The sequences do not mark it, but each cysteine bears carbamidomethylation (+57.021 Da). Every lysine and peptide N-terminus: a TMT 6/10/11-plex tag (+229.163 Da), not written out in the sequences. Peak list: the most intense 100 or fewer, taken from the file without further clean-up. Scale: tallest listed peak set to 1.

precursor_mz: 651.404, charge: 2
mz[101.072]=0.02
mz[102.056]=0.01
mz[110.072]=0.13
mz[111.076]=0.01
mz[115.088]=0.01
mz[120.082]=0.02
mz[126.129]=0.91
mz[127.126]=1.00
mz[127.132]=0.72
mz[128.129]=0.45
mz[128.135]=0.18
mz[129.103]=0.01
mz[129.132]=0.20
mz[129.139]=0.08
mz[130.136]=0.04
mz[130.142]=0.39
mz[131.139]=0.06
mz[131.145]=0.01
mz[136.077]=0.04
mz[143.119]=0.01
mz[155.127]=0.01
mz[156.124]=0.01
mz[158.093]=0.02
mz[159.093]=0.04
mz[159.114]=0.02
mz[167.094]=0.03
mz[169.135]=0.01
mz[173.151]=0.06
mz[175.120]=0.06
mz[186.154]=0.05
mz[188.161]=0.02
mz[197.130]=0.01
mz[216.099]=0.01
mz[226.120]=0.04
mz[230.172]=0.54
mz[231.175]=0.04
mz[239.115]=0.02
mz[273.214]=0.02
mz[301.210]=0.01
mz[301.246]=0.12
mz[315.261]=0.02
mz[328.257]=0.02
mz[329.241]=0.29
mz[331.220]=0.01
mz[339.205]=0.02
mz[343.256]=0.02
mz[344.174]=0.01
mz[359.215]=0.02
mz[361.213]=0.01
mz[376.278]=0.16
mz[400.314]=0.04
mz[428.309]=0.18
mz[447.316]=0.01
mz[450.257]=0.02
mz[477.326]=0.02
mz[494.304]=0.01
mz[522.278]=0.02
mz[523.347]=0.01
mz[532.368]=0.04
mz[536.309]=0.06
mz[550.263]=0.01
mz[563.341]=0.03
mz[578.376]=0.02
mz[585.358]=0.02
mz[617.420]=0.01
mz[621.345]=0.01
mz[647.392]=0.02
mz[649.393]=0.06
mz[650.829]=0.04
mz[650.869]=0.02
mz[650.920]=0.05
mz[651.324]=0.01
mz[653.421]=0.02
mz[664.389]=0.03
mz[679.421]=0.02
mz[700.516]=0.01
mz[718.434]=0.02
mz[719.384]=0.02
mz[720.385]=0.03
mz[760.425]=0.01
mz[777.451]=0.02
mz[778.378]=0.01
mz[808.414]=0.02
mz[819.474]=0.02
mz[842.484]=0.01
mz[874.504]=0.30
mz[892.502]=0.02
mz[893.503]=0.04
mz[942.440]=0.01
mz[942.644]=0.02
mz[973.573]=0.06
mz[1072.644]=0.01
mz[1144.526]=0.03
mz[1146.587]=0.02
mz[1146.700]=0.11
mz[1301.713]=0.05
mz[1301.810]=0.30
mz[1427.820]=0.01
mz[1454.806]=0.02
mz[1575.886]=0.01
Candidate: VVPQLCK
Certainty: firm, 99%
PTMs: only the fixed ones
Calculated mass: 1300.7943 Da
Matched intensity: 79%
Bonds covered: 6 of 6
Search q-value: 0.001
Source protein: Dihydroxy-acid dehydratase (ilvD, Q0K4J3)
Location: 312-318
Organism: Cupriavidus necator
Stretches of unproven order: none
Explained peaks:
m/z 127.126: reporter
m/z 126.129: reporter
m/z 127.132: reporter
m/z 230.172: whole tag
m/z 128.129: reporter
m/z 130.142: reporter
m/z 1301.810: prec
m/z 874.504: y5
m/z 329.241: b1
m/z 129.132: reporter
m/z 128.135: reporter
m/z 428.309: b2
m/z 376.278: y1
m/z 301.246: a1
m/z 129.139: reporter
m/z 131.139: reporter
m/z 649.393: y3
m/z 973.573: y6
m/z 536.309: y2
m/z 130.136: reporter
m/z 231.175: whole tag iso1
m/z 400.314: a2
m/z 777.451: y4
m/z 339.205: internal PQL
m/z 653.421: b4
m/z 101.072: Imm-Q
m/z 131.145: reporter
m/z 760.425: y4-NH3

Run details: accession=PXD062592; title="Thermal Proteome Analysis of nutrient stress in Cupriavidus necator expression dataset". The material is from Cupriavidus necator H16. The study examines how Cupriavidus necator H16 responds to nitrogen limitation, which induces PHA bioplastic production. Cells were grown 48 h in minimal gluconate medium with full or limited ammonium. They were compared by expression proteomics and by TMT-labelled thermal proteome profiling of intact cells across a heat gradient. The sample: strain: H16; material: cells. The digesting enzyme was trypsin. The mass spectrometer used for acquisition was Q Exactive. Charge deconvolution was applied to those fragments whose charge was readable.